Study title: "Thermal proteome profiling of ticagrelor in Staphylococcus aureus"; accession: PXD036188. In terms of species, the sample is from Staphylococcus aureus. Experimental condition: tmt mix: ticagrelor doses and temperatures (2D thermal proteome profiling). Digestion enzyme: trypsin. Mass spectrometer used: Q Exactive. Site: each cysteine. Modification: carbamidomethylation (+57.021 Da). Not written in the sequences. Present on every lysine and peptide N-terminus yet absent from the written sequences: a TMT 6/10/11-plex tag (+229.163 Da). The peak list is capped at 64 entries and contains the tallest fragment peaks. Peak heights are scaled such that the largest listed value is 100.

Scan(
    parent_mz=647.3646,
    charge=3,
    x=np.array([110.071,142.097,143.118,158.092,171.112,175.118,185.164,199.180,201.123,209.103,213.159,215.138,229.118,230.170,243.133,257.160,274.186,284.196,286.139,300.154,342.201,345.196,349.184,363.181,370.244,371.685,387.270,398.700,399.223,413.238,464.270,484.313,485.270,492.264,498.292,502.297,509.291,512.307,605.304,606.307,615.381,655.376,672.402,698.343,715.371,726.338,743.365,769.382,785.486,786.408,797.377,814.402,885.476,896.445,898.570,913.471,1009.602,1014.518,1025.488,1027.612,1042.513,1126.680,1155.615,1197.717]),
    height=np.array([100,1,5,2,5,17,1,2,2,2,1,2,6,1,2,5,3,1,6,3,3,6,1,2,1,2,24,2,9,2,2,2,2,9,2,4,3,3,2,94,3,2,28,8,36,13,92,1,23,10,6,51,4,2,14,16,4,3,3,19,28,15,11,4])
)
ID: DFNHAVEIIGIDIVR (0.99)
PTMs: only the fixed ones; Elemental formula: C85[13C]4H143N22[15N]O25; Calculated monoisotopic mass: 1939.0730 Da; Source protein: Pantothenate synthetase (panC, P65658); Protein's organism: Staphylococcus aureus; Stretches of unproven order: none
Ions assigned: 175.118 y1, 274.186 y2, 387.270 y3, 502.297 y4, 615.381 y5, 672.402 y6, 785.486 y7, 898.570 y8, 1027.612 y9, 1126.680 y10, 1197.717 y11, 345.196 b1, 492.264 b2, 606.307 b3, 743.365 b4, 814.402 b5, 913.471 b6, 1042.513 b7, 158.092 y1-17, 257.160 y2-17, 370.244 y3-17, 485.270 y4-17, 655.376 y6-17, 1009.602 y9-18, 726.338 b4-17, 363.181 b4-18^2, 797.377 b5-17, 398.700 b5-18^2, 896.445 b6-17, 1025.488 b7-17, 464.270 a2, 715.371 a4, 786.408 a5, 885.476 a6, 1014.518 a7, 143.118 int(AV-28), 171.112 int(AV), 185.164 int(IV-28), 201.123 int(VE-28), 209.103 int(HA), 213.159 int(IV), 215.138 int(EI-28), 229.118 int(VE), 243.133 int(EI), 284.196 int(IIG), 286.139 int(GID), 300.154 int(AVE), 342.201 int(VEI), 399.223 int(IGID), 413.238 int(AVEI), 110.071 H immonium, 230.170 tag ion